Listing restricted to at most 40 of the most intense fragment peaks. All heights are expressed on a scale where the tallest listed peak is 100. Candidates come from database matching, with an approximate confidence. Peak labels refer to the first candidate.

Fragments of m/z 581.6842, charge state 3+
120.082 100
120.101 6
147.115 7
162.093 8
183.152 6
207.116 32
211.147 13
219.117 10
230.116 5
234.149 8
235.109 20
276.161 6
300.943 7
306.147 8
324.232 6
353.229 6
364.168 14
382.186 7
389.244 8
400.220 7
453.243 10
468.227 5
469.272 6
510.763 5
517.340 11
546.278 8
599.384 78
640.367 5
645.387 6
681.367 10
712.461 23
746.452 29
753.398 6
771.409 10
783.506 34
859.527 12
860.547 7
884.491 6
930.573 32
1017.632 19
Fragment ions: 147.115 y1 | 234.149 y2 | 517.340 y5 | 640.367 b7 | 645.387 y6 | 746.452 y7 | 753.398 b8-H2O | 771.409 b8 | 859.527 y8 | 884.491 b9
Putative peptide: VPLAATSMLITQGLISK 0.99
Modified residues: none
Molecular formula: C78H139N19O23S
Precursor error: +16.9 ppm
Intensity explained: 17%
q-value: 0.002
Source protein: OCIA domain-containing protein 1 (OCIAD1, Q9NX40)
Taxon: Homo sapiens
Observed mass: 1742.031 Da
Peptide ends: one end was not made by the enzyme
Order taken from the database: V1-S7, G13-I15

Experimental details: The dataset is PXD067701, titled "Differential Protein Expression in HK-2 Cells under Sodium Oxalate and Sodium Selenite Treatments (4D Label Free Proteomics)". The sample was prepared from Homo sapiens. Recorded for this sample: strain: HK-2; material: cells. The enzyme used for digestion was trypsin. Tandem mass spectra were obtained on Q Exactive by means of HCD fragmentation.